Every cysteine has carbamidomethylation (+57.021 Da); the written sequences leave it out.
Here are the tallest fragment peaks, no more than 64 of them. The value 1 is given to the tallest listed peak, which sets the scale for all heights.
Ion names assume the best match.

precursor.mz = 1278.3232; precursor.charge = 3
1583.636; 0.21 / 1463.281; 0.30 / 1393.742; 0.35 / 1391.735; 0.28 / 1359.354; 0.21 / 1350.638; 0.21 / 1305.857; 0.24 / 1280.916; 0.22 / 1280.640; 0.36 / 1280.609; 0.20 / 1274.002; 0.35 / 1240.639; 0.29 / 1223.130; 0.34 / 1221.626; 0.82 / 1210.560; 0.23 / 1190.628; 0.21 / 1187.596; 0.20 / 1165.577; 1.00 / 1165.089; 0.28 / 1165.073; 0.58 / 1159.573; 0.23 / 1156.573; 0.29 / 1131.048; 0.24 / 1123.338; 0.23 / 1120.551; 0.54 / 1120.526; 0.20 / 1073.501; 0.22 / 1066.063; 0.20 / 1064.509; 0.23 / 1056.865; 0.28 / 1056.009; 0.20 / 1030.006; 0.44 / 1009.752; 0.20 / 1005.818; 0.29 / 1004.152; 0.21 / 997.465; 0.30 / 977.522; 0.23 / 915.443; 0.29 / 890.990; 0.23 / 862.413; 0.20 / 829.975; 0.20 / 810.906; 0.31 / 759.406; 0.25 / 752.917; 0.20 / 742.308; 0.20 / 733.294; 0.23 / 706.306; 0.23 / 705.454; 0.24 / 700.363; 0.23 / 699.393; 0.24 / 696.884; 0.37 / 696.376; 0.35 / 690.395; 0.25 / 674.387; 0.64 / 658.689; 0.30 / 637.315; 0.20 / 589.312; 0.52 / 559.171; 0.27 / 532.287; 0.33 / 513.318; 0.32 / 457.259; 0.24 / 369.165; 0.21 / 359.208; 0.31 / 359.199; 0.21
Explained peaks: 532.29 -> y5, 589.31 -> y6, 759.41 -> y8, 977.52 -> y10, 1391.74 -> y14, 696.38 -> y14 2+, 752.92 -> y15 2+, 457.26 -> b4, 696.88 -> y14 2+ iso1
Leading candidate: TILELGGNNCIVIMDDADLSLAIPAVFFAAVGTAGQR (possible)

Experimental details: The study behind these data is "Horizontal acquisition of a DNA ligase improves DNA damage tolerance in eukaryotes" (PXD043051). Species of origin: Adineta vaga. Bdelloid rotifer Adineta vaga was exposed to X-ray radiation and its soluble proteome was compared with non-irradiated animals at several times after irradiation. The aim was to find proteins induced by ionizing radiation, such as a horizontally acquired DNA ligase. Enzymatic digestion was performed using trypsin. Instrument used: timsTOF Pro.